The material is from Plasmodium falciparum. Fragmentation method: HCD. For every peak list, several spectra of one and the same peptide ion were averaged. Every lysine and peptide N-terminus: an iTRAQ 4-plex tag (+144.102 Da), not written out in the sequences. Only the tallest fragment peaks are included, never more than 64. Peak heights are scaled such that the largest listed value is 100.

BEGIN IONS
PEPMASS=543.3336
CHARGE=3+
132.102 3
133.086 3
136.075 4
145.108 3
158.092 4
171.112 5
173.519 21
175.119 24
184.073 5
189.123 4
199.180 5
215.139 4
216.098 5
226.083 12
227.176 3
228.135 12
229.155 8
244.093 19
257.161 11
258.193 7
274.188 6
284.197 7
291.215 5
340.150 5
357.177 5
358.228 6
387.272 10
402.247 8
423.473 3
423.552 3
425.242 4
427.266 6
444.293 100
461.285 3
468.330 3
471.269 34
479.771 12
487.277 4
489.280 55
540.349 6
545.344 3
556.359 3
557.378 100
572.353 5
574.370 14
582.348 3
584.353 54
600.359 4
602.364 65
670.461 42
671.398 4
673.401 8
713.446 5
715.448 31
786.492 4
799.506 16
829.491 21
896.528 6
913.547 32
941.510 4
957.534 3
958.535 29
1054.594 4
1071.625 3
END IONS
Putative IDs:
1) ISGSILNELIGLVR: almost certain
Molecular formula: C70[13C]3H130N19[15N]O21 | Calculated mass: 1626.9790 Da | Share of listed intensity explained: 85% | Bond coverage: 12 of 13
Explained peaks: whole tag = 145.108 | y1-NH3+ = 158.092 | IG internal = 171.112 | y1+ = 175.119 | IL-CO internal = 199.180 | NE-CO internal = 216.098 | NE-H2O internal = 226.083 | IL internal = 227.176 | LN internal = 228.135 | NE internal = 244.093 | y2-NH3+ = 257.161 | b1+ = 258.193 | y2+ = 274.188 | LIG internal = 284.197 | LNE internal = 357.177 | y3+ = 387.272 | b3+ = 402.247 | y4-NH3+ = 427.266 | y4+ = 444.293 | a4+ = 461.285 | b4-H2O+ = 471.269 | b4+ = 489.280 | y5-NH3+ = 540.349 | y5+ = 557.378 | a5+ = 574.370 | b5-H2O+ = 584.353 | b5+ = 602.364 | y6+ = 670.461 | b6+ = 715.448 | y7+ = 799.506 | b7+ = 829.491 | y8-NH3+ = 896.528 | y8+ = 913.547 | b8-NH3+ = 941.510 | b8+ = 958.535 | b9-NH3+ = 1054.594 | b9+ = 1071.625